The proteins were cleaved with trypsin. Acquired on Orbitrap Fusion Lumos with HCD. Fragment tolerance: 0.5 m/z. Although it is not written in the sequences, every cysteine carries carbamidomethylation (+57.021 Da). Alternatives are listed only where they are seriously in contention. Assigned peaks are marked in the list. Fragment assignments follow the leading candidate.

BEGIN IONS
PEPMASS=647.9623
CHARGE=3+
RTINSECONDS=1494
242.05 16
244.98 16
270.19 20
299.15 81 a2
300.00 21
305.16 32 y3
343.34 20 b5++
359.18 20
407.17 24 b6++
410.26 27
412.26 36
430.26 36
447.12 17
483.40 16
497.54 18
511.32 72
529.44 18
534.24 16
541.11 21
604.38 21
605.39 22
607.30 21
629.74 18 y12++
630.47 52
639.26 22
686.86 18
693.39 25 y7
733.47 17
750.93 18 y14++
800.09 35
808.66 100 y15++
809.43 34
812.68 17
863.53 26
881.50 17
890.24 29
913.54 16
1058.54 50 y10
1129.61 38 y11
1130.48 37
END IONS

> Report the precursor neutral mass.
1940.865 Da, calculated as (m/z − 1.00728) × 3.

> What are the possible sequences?
YYDENKASYDTSTVSAK, 0.99